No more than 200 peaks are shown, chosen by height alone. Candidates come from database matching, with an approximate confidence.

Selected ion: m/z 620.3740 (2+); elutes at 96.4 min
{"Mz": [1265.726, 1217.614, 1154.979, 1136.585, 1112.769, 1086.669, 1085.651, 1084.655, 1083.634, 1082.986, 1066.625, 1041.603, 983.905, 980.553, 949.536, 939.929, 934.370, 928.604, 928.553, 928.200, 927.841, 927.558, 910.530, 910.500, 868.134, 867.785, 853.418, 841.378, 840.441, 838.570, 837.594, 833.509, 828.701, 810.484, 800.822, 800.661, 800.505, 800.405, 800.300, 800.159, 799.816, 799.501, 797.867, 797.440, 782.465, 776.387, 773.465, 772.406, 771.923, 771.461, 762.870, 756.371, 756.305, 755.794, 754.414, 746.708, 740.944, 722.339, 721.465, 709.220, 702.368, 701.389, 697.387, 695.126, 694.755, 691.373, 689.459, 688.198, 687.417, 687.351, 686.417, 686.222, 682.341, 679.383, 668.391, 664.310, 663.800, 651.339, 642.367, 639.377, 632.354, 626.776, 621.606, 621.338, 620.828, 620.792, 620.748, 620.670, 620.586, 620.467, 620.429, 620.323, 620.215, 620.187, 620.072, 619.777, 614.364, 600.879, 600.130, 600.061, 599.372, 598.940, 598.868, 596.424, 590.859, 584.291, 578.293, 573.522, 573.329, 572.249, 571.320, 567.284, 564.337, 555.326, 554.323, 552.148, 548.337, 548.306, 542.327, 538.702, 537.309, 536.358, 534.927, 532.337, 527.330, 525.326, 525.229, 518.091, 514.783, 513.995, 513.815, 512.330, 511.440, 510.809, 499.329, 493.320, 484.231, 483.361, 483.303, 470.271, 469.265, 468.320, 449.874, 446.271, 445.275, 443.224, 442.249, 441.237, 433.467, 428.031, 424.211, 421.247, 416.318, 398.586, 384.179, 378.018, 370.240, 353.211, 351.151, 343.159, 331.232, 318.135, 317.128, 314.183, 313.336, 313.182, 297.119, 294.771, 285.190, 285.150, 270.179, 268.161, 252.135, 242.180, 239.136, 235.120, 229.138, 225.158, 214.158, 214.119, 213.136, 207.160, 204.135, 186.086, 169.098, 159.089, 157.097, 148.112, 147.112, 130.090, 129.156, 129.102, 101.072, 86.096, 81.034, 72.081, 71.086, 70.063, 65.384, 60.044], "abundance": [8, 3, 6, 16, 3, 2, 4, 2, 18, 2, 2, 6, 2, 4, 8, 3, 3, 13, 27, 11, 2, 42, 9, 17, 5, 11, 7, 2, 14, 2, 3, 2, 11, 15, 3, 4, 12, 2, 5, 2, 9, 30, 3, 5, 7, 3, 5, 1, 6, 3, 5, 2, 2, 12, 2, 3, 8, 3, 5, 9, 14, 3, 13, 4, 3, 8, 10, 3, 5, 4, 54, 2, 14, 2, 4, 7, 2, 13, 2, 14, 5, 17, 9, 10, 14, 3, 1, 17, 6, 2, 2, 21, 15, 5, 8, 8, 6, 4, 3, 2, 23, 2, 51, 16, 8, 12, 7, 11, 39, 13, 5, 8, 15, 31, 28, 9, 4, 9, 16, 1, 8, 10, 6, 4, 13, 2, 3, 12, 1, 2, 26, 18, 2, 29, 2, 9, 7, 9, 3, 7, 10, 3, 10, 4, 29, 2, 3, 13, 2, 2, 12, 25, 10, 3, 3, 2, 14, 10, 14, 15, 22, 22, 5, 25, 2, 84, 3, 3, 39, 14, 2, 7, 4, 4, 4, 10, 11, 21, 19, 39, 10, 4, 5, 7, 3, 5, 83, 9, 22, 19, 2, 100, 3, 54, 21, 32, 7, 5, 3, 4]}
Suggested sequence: (+43.01)-IGVQIIQNALK
Confidence: 0.75
Could also be: (+43.01)-IGVQIIQNAIK - 0.15
The I/L forms fit the peaks equally well.
Explained peaks under the best match:
Imm-V 72.081
Imm-L/I 86.096
a1 129.102
y1 147.112
b1 157.097
int(NA) 186.086
b2 214.119
a3 285.190
b3 313.182
b3 M+1 314.183
y3 331.232
b4-NH3 424.211
b4 441.237
y4 445.275
y9^2 513.815
b5-NH3 537.309
y10^2 542.327
b5 554.323
y5 573.329
y6 686.417
y6 M+1 687.417
y7-NH3 782.465
y7 799.501
y8-NH3 910.530
y8 927.558
b9 980.553
y10-NH3 1066.625
y10 1083.634

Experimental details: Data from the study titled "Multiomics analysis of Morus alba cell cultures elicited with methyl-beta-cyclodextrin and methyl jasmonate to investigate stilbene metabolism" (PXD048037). This sample is of Morus alba origin. Experimental condition: material: suspension culture cells; extract: total protein, phenol extraction, tryptic digest; time: 72 h. enzyme=trypsin. Setup: 6550 iFunnel Q-TOF LC/MS, CID.